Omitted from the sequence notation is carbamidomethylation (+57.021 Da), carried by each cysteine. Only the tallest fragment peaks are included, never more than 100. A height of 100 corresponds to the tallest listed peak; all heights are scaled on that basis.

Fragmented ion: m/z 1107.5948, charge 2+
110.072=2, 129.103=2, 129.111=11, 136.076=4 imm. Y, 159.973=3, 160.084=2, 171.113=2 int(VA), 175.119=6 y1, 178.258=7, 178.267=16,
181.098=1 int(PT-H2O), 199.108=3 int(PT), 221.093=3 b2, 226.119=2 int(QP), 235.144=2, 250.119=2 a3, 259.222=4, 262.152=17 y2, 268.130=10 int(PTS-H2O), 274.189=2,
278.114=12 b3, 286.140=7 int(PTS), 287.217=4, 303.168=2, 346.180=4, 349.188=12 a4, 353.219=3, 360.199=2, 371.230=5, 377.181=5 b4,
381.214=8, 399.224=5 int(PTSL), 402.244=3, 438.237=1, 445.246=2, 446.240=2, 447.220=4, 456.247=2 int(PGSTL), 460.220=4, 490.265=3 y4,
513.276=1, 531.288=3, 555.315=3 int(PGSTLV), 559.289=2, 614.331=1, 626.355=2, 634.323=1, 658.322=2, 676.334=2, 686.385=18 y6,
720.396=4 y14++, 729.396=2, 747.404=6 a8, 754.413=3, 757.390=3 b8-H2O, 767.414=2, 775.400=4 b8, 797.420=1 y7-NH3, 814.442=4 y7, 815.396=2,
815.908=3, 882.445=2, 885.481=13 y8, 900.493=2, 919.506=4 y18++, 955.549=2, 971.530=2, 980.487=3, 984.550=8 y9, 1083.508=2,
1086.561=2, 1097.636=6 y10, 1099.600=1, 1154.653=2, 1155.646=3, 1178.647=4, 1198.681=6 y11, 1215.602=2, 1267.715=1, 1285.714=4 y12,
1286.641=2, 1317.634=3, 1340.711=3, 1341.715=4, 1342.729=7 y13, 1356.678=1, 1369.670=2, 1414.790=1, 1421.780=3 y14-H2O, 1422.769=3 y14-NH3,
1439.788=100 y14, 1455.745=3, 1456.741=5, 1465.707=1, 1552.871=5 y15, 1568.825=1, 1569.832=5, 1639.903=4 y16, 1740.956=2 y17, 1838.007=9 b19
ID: YGGVPTSLPGSTLVAQPVLDSR, 99%
Calculated mass: 2213.1692 Da | Precursor error: +2.6 ppm | Matched intensity: 64% | Backbone bonds with an ion: 19 of 21 | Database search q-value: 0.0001 | Source protein: Acetyltransferase protein (RHE_CH03346, Q2K4X7) | Species: Rhizobium etli | Precursor neutral mass: 2213.175 Da | Stretches of unproven order: Y1-G2, P17-V18

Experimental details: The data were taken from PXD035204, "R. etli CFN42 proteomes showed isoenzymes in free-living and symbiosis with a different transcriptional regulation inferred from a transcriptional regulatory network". The sample derives from Rhizobium etli CFN 42. The sample: strain: CFN42; material: free-living cells; setting: free-living culture; time: 6 h growth; medium: minimal medium with ammonium chloride and succinate. Proteolytic enzyme: trypsin. Which instrument and fragmentation? LTQ and HCD.